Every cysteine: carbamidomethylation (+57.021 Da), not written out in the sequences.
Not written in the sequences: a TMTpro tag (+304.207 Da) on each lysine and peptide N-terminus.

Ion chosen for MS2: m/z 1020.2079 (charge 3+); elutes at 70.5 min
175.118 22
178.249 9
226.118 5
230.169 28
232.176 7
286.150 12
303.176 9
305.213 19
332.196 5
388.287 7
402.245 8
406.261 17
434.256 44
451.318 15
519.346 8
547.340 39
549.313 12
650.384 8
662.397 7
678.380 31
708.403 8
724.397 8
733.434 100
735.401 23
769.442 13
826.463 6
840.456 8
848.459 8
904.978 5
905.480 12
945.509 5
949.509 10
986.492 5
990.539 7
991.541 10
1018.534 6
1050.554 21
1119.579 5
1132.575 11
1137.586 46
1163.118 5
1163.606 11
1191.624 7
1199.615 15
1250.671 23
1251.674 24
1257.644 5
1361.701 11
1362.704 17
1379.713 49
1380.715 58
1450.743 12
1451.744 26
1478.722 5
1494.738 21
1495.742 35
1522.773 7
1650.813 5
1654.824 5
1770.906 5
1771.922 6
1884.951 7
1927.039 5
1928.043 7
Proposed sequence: ELMGPWNKDEISTTDAIFVQR
Confidence: 0.99
Other contenders: none close
Chemical formula: C124[13C]14H218N30[15N]4O41S
Monoisotopic mass: 3057.6091 Da
Precursor mass error: -2.3 ppm
Matched intensity: 75%
Backbone bonds with an ion: 19 of 20
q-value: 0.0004
From protein: Plasminogen activator inhibitor 1 (SERPINE1, P05121)
Residues: 104-124
Protein's organism: Homo sapiens
Neutral mass: 3057.602 Da
Order not fixed by the main ion series: P5-W6
Assigned peaks: 175.118 -> y1, 286.150 -> y2-NH3, 303.176 -> y2, 305.213 -> tag ion, 332.196 -> int. AIF, 402.245 -> y3, 406.261 -> a1, 434.256 -> b1, 519.346 -> a2, 547.340 -> b2, 549.313 -> y4, 650.384 -> a3, 662.397 -> y5, 678.380 -> b3, 733.434 -> y6, 735.401 -> b4, 840.456 -> b9++, 848.459 -> y7, 904.978 -> b10++, 945.509 -> int. PWNKD, 949.509 -> y8, 990.539 -> a6, 1018.534 -> b6, 1050.554 -> y9, 1119.579 -> y10-H2O, 1132.575 -> b7, 1137.586 -> y10, 1250.671 -> y11, 1251.674 -> y11 iso1, 1361.701 -> y12-H2O, 1362.704 -> y12-H2O iso1, 1379.713 -> y12, 1380.715 -> y12 iso1, 1494.738 -> y13, 1495.742 -> y13 iso1, 1927.039 -> y14, 1928.043 -> y14 iso1

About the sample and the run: Organism of origin: Homo sapiens. Conditions of this sample: strain: IMR-90; material: lung fibroblast culture supernatant (secretome); method: TMT multiplexed, Orbitrap Fusion Lumos; extract: tryptic peptides. The protease used was trypsin.